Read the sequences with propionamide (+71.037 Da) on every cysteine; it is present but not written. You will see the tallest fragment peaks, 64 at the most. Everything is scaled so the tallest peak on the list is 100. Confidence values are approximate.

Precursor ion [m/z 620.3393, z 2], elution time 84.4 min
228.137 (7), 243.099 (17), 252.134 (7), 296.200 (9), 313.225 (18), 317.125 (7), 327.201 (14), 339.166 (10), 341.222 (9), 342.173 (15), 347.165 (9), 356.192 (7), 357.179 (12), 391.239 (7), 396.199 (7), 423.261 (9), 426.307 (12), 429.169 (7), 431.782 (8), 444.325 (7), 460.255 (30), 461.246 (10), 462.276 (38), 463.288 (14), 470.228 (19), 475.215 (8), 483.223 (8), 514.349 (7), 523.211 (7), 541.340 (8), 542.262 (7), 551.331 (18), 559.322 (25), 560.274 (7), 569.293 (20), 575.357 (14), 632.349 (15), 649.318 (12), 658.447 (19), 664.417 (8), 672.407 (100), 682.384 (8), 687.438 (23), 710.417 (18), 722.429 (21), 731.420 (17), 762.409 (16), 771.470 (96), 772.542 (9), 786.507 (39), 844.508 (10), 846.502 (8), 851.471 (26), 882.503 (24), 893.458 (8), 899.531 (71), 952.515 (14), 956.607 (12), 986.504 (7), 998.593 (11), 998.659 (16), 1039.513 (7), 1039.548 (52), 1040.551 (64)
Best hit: SISTEFLALMK
ID confidence: good, 90%
PTMs: none
Molecular formula: C56H94N12O17S
Calculated monoisotopic mass: 1238.6581 Da
Precursor error: +4.8 ppm
Share of listed intensity explained: 20%
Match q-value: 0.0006
Measured neutral mass: 1238.664 Da
Residues the ladder does not order: S1-I2, L9-K11
Explained peaks: 1040.551 y9+ iso1; 1039.548 y9+; 462.276 y4+; 851.471 y7+; 722.429 y6+; 952.515 y8+; 575.357 y5+; 391.239 y3+

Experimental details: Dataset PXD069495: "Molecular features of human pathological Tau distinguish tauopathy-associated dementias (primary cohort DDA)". Sample source (organism): Homo sapiens. Sample details: material: cerebral cortex; clinical group: chronic traumatic encephalopathy; extract: sarkosyl-insoluble fraction. Protease used: trypsin. Acquisition instrument: timsTOF Pro.